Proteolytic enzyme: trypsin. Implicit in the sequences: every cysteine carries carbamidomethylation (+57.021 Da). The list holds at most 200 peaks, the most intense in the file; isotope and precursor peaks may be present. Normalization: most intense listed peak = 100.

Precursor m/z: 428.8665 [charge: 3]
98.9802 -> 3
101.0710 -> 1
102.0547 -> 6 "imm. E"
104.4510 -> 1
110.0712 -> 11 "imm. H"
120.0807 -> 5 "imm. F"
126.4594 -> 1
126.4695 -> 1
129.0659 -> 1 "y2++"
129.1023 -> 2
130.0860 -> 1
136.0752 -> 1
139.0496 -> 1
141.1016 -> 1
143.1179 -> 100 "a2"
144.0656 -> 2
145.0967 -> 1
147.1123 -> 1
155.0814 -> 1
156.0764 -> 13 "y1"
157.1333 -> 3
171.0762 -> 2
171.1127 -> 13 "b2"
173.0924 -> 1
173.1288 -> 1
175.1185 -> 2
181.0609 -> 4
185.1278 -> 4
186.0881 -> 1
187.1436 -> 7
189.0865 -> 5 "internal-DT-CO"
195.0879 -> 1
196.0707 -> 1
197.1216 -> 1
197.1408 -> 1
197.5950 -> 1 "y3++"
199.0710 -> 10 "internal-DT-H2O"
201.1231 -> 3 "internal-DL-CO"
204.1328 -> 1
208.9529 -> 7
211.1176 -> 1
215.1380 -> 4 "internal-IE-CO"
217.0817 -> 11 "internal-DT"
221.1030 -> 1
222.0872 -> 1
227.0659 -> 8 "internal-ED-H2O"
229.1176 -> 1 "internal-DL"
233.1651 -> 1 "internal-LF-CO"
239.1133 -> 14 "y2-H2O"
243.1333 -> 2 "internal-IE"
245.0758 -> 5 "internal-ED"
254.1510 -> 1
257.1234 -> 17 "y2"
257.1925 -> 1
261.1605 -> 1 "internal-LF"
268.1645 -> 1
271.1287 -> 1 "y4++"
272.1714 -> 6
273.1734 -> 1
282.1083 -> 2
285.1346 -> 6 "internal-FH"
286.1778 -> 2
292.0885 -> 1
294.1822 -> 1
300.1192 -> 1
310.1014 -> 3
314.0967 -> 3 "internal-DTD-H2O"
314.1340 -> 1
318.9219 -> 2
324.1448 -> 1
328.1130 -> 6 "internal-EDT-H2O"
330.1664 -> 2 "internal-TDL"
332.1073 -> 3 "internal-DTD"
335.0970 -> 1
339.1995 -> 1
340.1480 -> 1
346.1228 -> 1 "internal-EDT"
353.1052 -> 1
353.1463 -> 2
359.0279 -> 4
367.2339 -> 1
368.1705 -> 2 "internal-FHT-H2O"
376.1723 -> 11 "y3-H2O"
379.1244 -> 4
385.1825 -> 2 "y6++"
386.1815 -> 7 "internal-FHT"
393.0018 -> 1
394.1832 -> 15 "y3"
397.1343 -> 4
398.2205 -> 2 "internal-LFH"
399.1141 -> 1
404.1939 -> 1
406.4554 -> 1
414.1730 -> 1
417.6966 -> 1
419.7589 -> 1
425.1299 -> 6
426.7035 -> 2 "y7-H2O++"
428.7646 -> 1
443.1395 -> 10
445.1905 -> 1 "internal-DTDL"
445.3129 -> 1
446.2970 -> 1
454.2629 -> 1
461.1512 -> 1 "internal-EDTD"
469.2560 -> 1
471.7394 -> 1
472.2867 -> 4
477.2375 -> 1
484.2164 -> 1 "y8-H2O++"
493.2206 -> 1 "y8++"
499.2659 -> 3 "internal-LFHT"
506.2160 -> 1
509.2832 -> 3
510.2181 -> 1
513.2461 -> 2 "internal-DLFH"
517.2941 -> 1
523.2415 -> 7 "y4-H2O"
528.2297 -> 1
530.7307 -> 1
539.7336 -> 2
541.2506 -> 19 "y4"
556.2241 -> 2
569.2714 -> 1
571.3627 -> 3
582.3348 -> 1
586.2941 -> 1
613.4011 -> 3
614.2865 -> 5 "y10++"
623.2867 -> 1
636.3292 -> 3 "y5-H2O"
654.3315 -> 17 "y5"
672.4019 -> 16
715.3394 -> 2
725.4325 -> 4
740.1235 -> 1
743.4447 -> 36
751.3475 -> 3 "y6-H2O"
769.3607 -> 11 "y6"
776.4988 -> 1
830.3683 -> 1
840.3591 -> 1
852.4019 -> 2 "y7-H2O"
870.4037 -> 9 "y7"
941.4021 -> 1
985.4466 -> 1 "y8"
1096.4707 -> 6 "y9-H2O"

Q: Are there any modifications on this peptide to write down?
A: The answer is no.

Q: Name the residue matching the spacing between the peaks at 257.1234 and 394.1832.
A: That is a gap of 137.0598, so it matches histidine (H) (residue mass 137.0589).

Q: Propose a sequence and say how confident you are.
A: GIEDTDLFHTH
Chance of being right: 99%